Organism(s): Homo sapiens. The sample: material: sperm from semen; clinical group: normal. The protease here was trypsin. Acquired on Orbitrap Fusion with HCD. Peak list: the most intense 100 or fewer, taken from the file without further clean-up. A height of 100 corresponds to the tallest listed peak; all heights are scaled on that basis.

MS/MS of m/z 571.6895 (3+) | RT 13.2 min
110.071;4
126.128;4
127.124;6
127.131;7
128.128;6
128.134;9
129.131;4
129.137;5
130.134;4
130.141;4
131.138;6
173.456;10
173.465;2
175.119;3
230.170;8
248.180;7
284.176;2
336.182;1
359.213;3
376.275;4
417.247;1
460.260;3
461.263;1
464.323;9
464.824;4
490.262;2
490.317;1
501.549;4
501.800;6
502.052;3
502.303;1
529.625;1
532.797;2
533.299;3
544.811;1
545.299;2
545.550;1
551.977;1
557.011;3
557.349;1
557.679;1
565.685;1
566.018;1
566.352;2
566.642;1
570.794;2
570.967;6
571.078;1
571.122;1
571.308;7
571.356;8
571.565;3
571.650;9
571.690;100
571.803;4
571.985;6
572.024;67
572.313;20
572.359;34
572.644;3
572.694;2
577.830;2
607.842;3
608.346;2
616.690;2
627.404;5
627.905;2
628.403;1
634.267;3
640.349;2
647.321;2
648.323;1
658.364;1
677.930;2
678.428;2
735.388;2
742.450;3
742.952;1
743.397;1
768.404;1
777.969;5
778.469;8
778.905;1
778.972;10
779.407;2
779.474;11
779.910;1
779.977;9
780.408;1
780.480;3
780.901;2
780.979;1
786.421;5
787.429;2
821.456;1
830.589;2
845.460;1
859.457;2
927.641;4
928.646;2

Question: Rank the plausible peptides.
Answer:
1. [TMT6plex]-ETPTQPPK[TMT6plex]K[TMT6plex] - 99%

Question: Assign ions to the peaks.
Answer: 571.690 p+++ | 572.024 p+++ iso1 | 572.359 p+++ iso2 | 464.323 y4++ | 128.134 reporter | 230.170 tag ion | 127.131 reporter | 128.128 reporter | 127.124 reporter | 131.138 reporter | 627.404 y7++ | 129.137 reporter | 786.421 b5+ | 927.641 y4+ | 464.824 y4++ iso1 | 126.128 reporter | 130.134 reporter | 129.131 reporter | 376.275 y1+ | 130.141 reporter | 460.260 b2+ | 359.213 b1+ | 566.352 p-H2O+++ iso2 | 627.905 y7++ iso1 | 928.646 y4+ iso1 | 830.589 y3+ | 678.428 y8++ iso1 | 640.349 b4-H2O+ | 677.930 y8++ | 787.429 b5+ iso1 | 572.694 p+++ iso3 | 566.018 p-H2O+++ iso1 | 628.403 y7++ iso2 | 565.685 p-H2O+++ | 768.404 b5-H2O+ | 461.263 b2+ iso1 | 658.364 b4+

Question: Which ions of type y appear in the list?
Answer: y1, y3, y4, y7 and y8.